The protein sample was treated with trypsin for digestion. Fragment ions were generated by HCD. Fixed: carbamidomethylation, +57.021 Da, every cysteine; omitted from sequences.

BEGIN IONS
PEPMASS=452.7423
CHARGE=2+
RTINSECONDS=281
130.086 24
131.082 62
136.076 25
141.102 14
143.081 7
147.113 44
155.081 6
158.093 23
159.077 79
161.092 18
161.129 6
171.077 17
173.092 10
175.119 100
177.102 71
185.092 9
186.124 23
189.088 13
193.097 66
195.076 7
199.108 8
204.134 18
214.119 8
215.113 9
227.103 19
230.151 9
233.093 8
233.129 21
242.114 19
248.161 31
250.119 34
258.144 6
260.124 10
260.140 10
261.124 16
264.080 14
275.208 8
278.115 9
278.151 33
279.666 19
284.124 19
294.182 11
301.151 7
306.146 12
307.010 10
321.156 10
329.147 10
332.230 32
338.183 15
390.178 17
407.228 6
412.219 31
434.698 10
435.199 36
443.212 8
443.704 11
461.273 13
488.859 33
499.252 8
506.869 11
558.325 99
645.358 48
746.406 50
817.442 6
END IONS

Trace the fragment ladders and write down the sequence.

Given a precursor m/z of 452.7423 and a charge of 2+, the neutral mass equals 903.470 Da.

From a start of water plus a proton (19.018), the y ions read from the C-terminal end:
y1 147.113: +128.095 = K
y2 275.208: +128.095 = K
y3 332.230: +57.022 = G
y4 461.273: +129.043 = E
y5 558.325: +97.052 = P
y6 645.358: +87.033 = S
y7 746.406: +101.048 = T
y8 817.442: +71.036 = A
End of the y ladder to MH+: 87.04 = S

b series from the N-terminal end, starting value H+ (1.007):
b2 159.077: +158.070 = a gap that fits A + S, or G + T (order open)
b3 260.124: +101.047 = T

The spectrum is assigned to SATSPEGKK, calculated mass 903.466 Da.

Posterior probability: 0.99
Peak annotations: y1-NH3 = 130.086 | a2 = 131.082 | y1 = 147.113 | b2 = 159.077 | b3-H2O = 242.114 | b3 = 260.124 | y2 = 275.208 | y5²⁺ = 279.666 | int. PEG = 284.124 | b4-H2O = 329.147 | y3 = 332.230 | int. PEGK = 412.219 | y4 = 461.273 | y5 = 558.325 | y6 = 645.358 | y7 = 746.406 | y8 = 817.442